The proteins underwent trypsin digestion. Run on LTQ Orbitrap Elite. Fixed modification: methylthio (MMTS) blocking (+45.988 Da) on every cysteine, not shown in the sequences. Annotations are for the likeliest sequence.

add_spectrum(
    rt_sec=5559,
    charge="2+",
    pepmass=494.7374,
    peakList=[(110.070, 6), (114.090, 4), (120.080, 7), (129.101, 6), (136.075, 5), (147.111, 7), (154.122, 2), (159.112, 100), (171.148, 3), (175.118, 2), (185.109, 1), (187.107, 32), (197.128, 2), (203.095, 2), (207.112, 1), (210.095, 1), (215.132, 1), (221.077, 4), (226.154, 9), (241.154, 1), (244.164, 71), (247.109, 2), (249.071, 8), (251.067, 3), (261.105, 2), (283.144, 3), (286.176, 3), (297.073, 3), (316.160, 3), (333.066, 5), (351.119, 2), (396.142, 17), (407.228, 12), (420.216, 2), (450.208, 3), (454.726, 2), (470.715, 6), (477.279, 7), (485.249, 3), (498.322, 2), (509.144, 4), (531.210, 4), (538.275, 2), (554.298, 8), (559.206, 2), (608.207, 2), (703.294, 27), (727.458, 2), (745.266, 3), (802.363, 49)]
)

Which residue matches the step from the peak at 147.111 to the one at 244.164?
The spacing of 97.053 matches proline (P), whose residue mass is 97.053.

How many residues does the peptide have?
Length: 8 residues.

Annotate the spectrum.
y1 +K (147.111) | y2 +P (244.164) | y3 +Y (407.228) | y4 +F (554.298) | y5 +C (703.294) | y6 +V (802.363) | b2 +SV (187.107) | b3 +V (286.176) | y1-H2O (129.101) | y2-H2O (226.154) | a2 (159.112) | internal VC-CO (221.077) | internal VC (249.071) | internal CF (297.073) | internal VCF (396.142) | internal VCFY (559.206) | imm(F) (120.080) | imm(Y) (136.075)

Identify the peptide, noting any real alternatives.
SVVCFYPK
How sure: almost certain

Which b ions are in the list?
b2 and b3.

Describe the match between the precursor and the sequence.
The m/z calculates to 494.7352, so the error is +4.5 ppm.

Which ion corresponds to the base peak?
The peak at m/z 159.112 belongs to a2, i.e. the first 2 residues (SV), charge 1+, minus CO.